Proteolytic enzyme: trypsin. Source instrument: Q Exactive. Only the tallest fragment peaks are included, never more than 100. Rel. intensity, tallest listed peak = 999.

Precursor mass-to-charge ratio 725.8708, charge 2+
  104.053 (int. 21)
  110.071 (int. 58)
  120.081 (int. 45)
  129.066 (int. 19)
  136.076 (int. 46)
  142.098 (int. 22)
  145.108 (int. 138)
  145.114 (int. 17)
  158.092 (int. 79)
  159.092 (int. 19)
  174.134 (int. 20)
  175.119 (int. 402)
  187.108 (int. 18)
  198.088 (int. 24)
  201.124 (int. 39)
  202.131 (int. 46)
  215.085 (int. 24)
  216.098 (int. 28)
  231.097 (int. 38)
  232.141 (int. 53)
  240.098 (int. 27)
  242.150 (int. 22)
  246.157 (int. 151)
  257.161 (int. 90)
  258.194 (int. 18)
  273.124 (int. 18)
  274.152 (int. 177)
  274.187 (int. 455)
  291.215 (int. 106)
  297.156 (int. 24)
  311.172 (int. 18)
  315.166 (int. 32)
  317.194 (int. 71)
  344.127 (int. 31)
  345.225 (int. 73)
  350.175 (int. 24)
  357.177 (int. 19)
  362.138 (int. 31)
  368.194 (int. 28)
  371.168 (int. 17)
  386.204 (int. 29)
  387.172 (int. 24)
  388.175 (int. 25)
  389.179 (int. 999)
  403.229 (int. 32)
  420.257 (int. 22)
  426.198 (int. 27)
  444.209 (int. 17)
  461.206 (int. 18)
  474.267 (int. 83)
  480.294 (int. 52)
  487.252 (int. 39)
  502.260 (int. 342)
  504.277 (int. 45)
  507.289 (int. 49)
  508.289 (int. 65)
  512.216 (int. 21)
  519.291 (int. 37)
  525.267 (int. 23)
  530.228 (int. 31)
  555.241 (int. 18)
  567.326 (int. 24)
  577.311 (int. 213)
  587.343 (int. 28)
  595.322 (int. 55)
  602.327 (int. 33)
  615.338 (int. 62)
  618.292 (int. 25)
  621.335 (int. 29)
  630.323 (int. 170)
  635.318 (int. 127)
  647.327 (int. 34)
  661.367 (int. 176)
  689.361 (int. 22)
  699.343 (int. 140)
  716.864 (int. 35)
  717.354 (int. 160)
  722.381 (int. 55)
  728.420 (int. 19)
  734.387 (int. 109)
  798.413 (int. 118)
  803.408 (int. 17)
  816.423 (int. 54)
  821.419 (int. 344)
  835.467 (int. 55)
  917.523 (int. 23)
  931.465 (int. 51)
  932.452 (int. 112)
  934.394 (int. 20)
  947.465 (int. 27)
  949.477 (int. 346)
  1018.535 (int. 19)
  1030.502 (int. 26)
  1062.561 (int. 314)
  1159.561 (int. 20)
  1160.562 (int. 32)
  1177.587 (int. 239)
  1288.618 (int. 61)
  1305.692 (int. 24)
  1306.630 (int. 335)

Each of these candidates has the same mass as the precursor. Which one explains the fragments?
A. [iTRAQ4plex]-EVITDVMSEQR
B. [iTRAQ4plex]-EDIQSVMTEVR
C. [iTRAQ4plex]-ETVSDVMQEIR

B.

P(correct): 99%
Ion assignments:
175.119  y1 +R
274.187  y2 +V
403.229  y3 +E
504.277  y4 +T
635.318  y5 +M
734.387  y6 +V
821.419  y7 +S
949.477  y8 +Q
1062.561  y9 +I
1177.587  y10 +D
274.152  b1 +[iTRAQ4plex]-E
389.179  b2 +D
502.260  b3 +I
630.323  b4 +Q
717.354  b5 +S
816.423  b6 +V
947.465  b7 +M
158.092  y1-17
257.161  y2-17
386.204  y3-17
487.252  y4-17
618.292  y5-17
803.408  y7-18
931.465  y8-18
932.452  y8-17
1160.562  y10-17
371.168  b2-18
699.343  b5-18
798.413  b6-18
1030.502  b8-18
246.157  a1
474.267  a3
602.327  a4
689.361  a5
716.864  precursor-18(2+)
187.108  internal SV
198.088  internal QS-18
216.098  internal QS
231.097  internal TE
242.150  internal IQ
297.156  internal QSV-18
315.166  internal QSV
344.127  internal MTE-18
357.177  internal DIQ
362.138  internal MTE
444.209  internal DIQS
461.206  internal VMTE
104.053  Imm-M
145.108  cleaved tag